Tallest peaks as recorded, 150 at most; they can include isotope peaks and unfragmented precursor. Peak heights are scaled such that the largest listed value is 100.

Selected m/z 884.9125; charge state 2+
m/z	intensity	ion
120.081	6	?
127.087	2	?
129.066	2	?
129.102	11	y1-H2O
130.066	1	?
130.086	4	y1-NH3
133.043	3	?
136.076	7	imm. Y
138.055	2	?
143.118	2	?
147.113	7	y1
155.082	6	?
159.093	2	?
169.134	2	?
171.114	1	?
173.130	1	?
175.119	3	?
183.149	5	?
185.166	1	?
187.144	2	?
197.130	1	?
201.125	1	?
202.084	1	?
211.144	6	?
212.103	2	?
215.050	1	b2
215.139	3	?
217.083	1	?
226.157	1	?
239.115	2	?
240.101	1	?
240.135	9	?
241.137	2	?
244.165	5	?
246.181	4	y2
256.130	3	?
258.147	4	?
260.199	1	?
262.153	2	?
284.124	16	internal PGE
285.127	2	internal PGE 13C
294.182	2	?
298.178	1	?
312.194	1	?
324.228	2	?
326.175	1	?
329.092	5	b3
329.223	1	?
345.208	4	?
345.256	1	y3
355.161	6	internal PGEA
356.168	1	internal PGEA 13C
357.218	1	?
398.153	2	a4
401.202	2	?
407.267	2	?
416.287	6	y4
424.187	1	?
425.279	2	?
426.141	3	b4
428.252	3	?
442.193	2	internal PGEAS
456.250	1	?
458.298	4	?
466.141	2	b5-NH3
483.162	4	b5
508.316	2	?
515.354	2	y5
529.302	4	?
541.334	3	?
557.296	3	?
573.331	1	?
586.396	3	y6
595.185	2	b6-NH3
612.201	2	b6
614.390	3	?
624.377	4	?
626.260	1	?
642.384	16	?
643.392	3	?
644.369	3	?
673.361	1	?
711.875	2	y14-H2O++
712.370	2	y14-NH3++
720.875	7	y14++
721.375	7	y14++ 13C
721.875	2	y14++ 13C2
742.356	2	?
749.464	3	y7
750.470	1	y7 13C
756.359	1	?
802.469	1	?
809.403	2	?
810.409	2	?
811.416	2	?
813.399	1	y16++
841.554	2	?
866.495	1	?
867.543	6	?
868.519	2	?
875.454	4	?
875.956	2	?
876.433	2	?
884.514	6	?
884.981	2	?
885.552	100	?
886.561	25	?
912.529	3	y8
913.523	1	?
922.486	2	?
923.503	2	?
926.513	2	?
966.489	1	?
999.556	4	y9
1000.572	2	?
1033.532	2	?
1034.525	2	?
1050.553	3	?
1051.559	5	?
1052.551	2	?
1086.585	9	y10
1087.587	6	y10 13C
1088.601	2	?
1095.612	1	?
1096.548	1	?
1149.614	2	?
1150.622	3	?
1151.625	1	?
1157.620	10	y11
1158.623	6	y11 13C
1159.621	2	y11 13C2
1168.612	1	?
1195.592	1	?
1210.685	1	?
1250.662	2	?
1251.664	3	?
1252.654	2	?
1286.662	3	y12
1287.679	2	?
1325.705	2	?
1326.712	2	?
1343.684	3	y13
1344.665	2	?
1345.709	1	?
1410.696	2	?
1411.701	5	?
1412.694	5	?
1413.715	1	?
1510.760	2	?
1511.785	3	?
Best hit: C[+39.9949]ANPGEASSYYAVAVVK - leaning, 75%

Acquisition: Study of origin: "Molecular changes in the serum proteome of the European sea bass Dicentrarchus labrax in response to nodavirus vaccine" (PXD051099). Sample origin: Dicentrarchus labrax. Recorded for this sample: material: blood serum. The proteins were cleaved with trypsin. Instrument = Orbitrap Exploris 480.